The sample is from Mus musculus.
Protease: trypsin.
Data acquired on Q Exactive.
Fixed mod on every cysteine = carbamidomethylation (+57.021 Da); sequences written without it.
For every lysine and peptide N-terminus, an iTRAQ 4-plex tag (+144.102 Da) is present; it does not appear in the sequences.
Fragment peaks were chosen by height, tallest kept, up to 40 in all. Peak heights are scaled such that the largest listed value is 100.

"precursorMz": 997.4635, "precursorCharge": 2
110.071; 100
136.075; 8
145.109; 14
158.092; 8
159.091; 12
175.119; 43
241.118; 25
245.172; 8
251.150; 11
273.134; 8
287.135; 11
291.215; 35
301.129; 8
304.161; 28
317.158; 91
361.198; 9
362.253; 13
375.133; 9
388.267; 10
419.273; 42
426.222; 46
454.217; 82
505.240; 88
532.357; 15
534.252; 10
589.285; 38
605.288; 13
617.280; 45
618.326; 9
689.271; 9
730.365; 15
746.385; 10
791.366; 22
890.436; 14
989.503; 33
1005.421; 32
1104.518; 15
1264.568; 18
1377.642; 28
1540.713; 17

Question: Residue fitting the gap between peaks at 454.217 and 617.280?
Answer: The spacing of 163.063 matches tyrosine (Y), whose residue mass is 163.063.

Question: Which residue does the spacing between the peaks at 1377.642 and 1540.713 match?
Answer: With a residue mass of 163.063, tyrosine (Y) matches the gap of 163.071.

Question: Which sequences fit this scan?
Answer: GDHYLCDVVWATEER (confident, 99%)

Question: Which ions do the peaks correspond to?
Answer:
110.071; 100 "immonium H"
136.075; 8 "immonium Y"
145.109; 14 "intact tag"
158.092; 8 "y1-NH3"
159.091; 12 "immonium W"
175.119; 43 "y1"
241.118; 25 "unknown"
245.172; 8 "unknown"
251.150; 11 "unknown"
273.134; 8 "internal HY-CO"
287.135; 11 "y2-NH3"
291.215; 35 "unknown"
301.129; 8 "internal HY"
304.161; 28 "y2"
317.158; 91 "b2"
361.198; 9 "unknown"
362.253; 13 "unknown"
375.133; 9 "internal CDV"
388.267; 10 "unknown"
419.273; 42 "unknown"
426.222; 46 "a3"
454.217; 82 "b3"
505.240; 88 "unknown"
532.357; 15 "unknown"
534.252; 10 "y4"
589.285; 38 "a4"
605.288; 13 "y5"
617.280; 45 "b4"
618.326; 9 "unknown"
689.271; 9 "unknown"
730.365; 15 "b5"
746.385; 10 "unknown"
791.366; 22 "y6"
890.436; 14 "y7"
989.503; 33 "y8"
1005.421; 32 "b7"
1104.518; 15 "unknown"
1264.568; 18 "y10"
1377.642; 28 "y11"
1540.713; 17 "y12"

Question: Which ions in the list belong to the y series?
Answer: y1, y2, y4, y5, y6, y7, y8, y10, y11 and y12.

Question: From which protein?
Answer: Dipeptidyl peptidase 4 (Dpp4, P28843), residues 290 to 304.

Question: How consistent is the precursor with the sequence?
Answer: Computed m/z 997.4634, giving +0.1 ppm error.